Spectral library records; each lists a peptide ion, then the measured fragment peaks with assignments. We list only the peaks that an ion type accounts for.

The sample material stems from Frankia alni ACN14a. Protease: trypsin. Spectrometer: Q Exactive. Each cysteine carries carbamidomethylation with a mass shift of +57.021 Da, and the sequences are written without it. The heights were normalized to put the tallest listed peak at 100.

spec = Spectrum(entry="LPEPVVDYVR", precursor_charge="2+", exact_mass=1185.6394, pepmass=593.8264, peak_list=[(84.045, 3.7, "imm E-H2O"), (86.097, 19.8, "imm L/I"), (102.055, 6.8, "imm E"), (136.076, 14.3, "imm Y"), (169.134, 11.9, "int(PV-CO)"), (175.119, 17.3, "y1"), (183.149, 21.8, "a2"), (197.129, 13.7, "int(PV)"), (199.108, 29.0, "int(PE-CO)"), (209.092, 2.5, "int(PE-H2O)"), (211.144, 26.8, "b2"), (227.103, 44.3, "int(PE)"), (296.196, 2.2, "int(PVV)"), (312.191, 2.4, "a3"), (322.176, 2.2, "b3-H2O"), (340.187, 11.3, "b3"), (411.225, 3.1, "int(PVVD)"), (424.237, 40.0, "y7 2+"), (437.251, 15.5, "y3"), (528.283, 3.5, "y9-H2O 2+"), (537.284, 8.2, "y9 2+"), (552.278, 13.1, "y4"), (651.346, 23.1, "y5"), (847.467, 100.0, "y7"), (958.498, 5.0, "y8-H2O"), (976.509, 21.4, "y8"), (1073.560, 8.0, "y9")])
Certainty: 0.99

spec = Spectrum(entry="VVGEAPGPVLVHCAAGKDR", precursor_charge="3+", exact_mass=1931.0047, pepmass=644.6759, peak_list=[(155.082, 5.1, "int(PG)"), (169.062, 6.0, "int(GE-H2O)"), (171.149, 63.7, "a2"), (175.119, 24.5, "y1"), (187.072, 12.1, "int(GE)"), (199.144, 25.3, "b2"), (201.087, 8.0, "int(EA)"), (256.164, 6.8, "b3"), (258.109, 19.3, "int(GEA)"), (286.139, 7.6, "int(VGE)"), (351.204, 12.9, "int(PGPV)"), (385.206, 5.0, "b4"), (464.286, 11.9, "int(PGPVL)"), (563.354, 8.3, "int(PGPVLV)"), (563.793, 5.4, "y10 2+"), (617.336, 7.7, "y6"), (661.853, 17.8, "y12 2+"), (690.363, 17.8, "y13 2+"), (738.890, 100.0, "y14 2+"), (774.411, 18.9, "y15 2+"), (777.368, 13.1, "y7"), (867.442, 30.9, "y17 2+"), (914.427, 34.7, "y8"), (1013.497, 22.7, "y9"), (1126.581, 14.7, "y10"), (1379.730, 4.3, "y13"), (1380.725, 4.4, "y13 isotope"), (1476.783, 4.4, "y14")])
Certainty: 0.99

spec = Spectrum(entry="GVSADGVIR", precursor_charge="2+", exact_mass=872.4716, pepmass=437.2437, peak_list=[(72.082, 57.2, "imm V"), (86.097, 46.6, "imm L/I"), (112.087, 4.4, "imm R-NH3"), (129.102, 100.0, "a2"), (131.081, 15.0, "int(SA-CO)"), (145.061, 5.4, "int(DG-CO)"), (157.097, 46.3, "b2"), (158.092, 3.4, "y1-NH3"), (159.076, 11.7, "int(SA)"), (173.056, 10.1, "int(DG)"), (175.119, 39.8, "y1"), (185.165, 10.6, "int(VI-CO)"), (213.160, 4.2, "int(VI)"), (226.119, 7.2, "b3-H2O"), (244.130, 3.4, "b3"), (271.177, 3.4, "y2-NH3"), (288.204, 4.3, "y2"), (444.293, 26.7, "y4"), (559.322, 21.9, "y5"), (630.355, 10.9, "y6"), (717.391, 20.9, "y7")])
Certainty: 0.99